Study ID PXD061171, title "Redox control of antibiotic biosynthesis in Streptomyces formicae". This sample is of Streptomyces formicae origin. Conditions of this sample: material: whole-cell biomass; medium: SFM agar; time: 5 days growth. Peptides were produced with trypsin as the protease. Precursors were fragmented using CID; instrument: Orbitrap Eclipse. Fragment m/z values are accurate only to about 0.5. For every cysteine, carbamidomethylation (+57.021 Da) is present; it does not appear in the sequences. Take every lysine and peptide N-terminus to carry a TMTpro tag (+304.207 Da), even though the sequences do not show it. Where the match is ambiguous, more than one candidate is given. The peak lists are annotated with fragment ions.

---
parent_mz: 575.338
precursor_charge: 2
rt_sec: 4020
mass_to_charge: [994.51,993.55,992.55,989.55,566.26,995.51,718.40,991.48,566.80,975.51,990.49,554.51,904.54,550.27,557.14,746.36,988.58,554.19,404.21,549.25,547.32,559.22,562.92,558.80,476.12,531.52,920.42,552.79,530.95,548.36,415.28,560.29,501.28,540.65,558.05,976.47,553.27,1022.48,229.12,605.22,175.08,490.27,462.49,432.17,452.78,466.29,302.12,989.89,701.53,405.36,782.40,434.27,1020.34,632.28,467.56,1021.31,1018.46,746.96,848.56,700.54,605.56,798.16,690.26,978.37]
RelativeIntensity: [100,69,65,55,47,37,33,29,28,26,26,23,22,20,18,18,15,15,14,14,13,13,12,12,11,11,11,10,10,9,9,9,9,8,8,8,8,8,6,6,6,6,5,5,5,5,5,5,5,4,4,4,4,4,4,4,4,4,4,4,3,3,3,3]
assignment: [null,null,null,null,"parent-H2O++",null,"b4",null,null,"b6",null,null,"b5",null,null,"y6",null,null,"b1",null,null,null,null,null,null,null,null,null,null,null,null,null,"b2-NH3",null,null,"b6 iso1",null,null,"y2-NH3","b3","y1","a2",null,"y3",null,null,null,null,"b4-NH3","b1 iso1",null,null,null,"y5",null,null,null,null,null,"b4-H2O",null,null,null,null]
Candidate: VNSIWAR, confident, 99%
Chemical formula: C46[13C]7H85N13[15N]2O13 | Neutral mass: 1148.661 Da